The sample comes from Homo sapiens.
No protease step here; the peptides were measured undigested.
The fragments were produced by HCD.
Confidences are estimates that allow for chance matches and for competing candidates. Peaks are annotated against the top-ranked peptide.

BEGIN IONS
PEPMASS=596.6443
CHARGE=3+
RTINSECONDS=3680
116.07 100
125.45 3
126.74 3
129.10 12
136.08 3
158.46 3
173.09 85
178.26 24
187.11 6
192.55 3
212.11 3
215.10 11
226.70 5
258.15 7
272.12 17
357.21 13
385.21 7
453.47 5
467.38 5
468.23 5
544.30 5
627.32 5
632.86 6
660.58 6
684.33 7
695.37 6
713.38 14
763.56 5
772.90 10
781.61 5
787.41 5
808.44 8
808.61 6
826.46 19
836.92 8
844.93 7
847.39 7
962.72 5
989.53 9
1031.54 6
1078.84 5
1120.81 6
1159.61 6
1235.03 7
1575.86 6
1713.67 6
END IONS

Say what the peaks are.
116.07 y1, 173.09 y2, 826.46 b8, 272.12 b3, 713.38 b7, 357.21 a4, 215.10 b2, 772.90 b15++, 989.53 b9, 808.44 b8-H2O, 836.92 b17++, 385.21 b4, 844.93 y17++, 258.15 EK internal, 695.37 b7-H2O, 187.11 a2, 787.41 y16++, 136.08 imm(Y)

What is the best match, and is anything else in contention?
VDGLEKAIYKGPGSEAGP - 99%

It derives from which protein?
Catechol O-methyltransferase (COMT, P21964), residues 254 to 271.

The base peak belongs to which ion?
m/z 116.07 = y1; the last residue (P), charge 1+.

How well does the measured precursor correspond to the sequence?
Calculation gives m/z 596.6440, hence an error of +0.5 ppm.